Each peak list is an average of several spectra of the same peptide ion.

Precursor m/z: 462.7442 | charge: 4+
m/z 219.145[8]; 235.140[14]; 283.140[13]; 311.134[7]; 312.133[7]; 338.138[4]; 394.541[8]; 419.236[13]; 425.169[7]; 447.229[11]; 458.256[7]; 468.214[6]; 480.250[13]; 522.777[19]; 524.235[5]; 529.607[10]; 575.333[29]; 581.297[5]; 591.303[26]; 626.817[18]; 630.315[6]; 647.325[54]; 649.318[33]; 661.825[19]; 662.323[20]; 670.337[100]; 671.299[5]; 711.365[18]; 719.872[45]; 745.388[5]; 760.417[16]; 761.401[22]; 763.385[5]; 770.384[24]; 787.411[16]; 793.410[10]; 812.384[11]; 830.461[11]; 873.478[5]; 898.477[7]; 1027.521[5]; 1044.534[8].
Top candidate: VYFVSAHEKPDRPFR [almost certain, 99%]
PTMs: none
Bonds covered: 10 of 14
Order not fixed by the main ion series: V1-Y2, P10-D11, P13-R15
Labelled peaks:
m/z 219.145[8] "?"; 235.140[14] "a2"; 283.140[13] "int(YF-CO)"; 311.134[7] "int(YF)"; 312.133[7] "?"; 338.138[4] "int(AHE)"; 394.541[8] "y9^3+"; 419.236[13] "y3"; 425.169[7] "int(SAHE)"; 447.229[11] "y11^3+"; 458.256[7] "y7^2+"; 468.214[6] "?"; 480.250[13] "y12^3+"; 522.777[19] "y8^2+"; 524.235[5] "?"; 529.607[10] "?"; 575.333[29] "y4"; 581.297[5] "?"; 591.303[26] "y9^2+"; 626.817[18] "y10^2+"; 630.315[6] "?"; 647.325[54] "?"; 649.318[33] "b6-H2O"; 661.825[19] "y11-NH3^2+"; 662.323[20] "y11-NH3^2+ iso1"; 670.337[100] "y11^2+"; 671.299[5] "?"; 711.365[18] "y12-NH3^2+"; 719.872[45] "y12^2+"; 745.388[5] "?"; 760.417[16] "?"; 761.401[22] "?"; 763.385[5] "?"; 770.384[24] "y6-NH3"; 787.411[16] "y6"; 793.410[10] "y13^2+"; 812.384[11] "?"; 830.461[11] "?"; 873.478[5] "?"; 898.477[7] "y7-NH3"; 1027.521[5] "y8-NH3"; 1044.534[8] "y8".

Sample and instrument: The sample comes from Zea mays. MS/MS fragmentation: CID.